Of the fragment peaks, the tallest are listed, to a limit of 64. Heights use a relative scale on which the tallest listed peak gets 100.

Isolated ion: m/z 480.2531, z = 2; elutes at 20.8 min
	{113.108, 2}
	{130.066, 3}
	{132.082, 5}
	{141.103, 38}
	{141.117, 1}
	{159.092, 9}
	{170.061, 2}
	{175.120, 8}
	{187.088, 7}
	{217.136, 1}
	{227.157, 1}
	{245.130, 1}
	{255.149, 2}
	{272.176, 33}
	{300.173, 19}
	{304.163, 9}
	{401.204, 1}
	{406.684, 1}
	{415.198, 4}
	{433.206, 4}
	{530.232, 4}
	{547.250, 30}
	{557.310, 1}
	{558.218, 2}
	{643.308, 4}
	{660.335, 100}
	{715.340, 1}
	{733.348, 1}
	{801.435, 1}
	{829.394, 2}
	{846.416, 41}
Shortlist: {"IWINEER": "99%"}
Elemental formula: C43H66N12O13
Monoisotopic mass: 958.4872 Da
Precursor error: +4.6 ppm
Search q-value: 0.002
From protein: Uncharacterized protein (SAMN02745219_03056, A0A1M6L4V5)
Position in protein: 7-13
Neutral mass: 958.492 Da
Order not fixed by the main ion series: none
Annotation:
- imm(W), 159.092
- y1, 175.120
- a2, 272.176
- b2, 300.173
- y2, 304.163
- y3-18, 415.198
- y3, 433.206
- y4, 547.250
- y5-17, 643.308
- y5, 660.335
- y6-17, 829.394
- y6, 846.416

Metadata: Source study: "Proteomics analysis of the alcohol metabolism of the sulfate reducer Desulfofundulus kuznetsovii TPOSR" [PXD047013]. Species of origin: Desulfofundulus sp. TPOSR. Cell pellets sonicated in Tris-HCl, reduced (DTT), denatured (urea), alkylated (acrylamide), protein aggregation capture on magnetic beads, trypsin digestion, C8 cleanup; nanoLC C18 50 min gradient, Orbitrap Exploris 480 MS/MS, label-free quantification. The peptides come from proteins digested with trypsin. Instrument: Orbitrap Exploris 480 (fragmentation by HCD).